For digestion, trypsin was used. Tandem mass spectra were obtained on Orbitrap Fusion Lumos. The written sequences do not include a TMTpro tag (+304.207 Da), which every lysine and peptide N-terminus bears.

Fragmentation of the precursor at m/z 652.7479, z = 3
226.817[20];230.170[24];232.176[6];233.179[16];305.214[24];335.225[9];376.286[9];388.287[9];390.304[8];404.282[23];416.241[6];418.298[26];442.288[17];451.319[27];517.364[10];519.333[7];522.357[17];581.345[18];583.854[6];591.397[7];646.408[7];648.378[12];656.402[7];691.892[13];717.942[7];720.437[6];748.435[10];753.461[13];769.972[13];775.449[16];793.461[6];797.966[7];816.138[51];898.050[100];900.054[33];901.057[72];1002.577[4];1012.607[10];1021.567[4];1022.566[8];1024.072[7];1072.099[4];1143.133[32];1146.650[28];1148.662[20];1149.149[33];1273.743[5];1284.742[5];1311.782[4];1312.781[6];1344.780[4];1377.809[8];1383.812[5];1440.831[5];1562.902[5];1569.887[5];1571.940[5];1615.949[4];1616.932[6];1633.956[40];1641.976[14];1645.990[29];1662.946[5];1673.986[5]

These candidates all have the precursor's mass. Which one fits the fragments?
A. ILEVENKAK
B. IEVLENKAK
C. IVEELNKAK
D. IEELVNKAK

C
b and y ions with a match: 7 for A, 8 for B, 12 for C and 7 for D.

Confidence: 0.99
Fragment ions:
intact tag	305.21
a1+	390.30
b1+	418.30
y1+	451.32
b2+	517.36
y2+	522.36
y5++	591.40
b3+	646.41
b7++	717.94
y7++	720.44
b8++	753.46
y8++	769.97
b4+	775.45
b6+	1002.58